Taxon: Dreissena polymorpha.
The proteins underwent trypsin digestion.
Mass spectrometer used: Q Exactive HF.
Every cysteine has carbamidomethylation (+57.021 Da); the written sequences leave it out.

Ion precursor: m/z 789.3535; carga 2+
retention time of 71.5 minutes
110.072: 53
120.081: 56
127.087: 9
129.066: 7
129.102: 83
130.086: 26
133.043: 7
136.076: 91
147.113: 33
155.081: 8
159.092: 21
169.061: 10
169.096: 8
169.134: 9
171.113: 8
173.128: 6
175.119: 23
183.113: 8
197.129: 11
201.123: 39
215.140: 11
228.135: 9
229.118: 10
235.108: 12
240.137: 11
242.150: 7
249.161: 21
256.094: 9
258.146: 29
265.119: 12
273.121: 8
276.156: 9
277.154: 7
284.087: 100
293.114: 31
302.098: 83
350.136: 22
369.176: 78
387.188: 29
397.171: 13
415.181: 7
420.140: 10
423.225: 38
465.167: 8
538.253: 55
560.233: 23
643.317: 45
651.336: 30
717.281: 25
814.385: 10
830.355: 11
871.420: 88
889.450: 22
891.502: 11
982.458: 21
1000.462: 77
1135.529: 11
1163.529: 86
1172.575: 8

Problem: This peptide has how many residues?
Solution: 13 residues.

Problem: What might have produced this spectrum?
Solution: EGDIYEGYIDFEK (prob. 99%)

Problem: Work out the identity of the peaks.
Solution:
120.08 → imm(F)
129.10 → y1-H2O
130.09 → y1-NH3
136.08 → imm(Y)
147.11 → y1
169.06 → b2-H2O
201.12 → int. DI-CO
229.12 → int. DI
249.16 → int. IY-CO
258.15 → y2-H2O
265.12 → int. YE-CO
276.16 → y2
277.15 → int. IY
284.09 → b3-H2O
293.11 → int. YE
302.10 → b3
350.14 → int. YEG
387.19 → a4
397.17 → b4-H2O
415.18 → b4
423.23 → y3
538.25 → y4
560.23 → b5-H2O
651.34 → y5
871.42 → y7
982.46 → y8-H2O
1000.46 → y8
1163.53 → y9

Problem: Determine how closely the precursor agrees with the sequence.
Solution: The mass error is -0.6 ppm, as the calculated m/z is 789.3539.

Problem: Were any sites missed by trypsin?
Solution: Missed cleavages: none.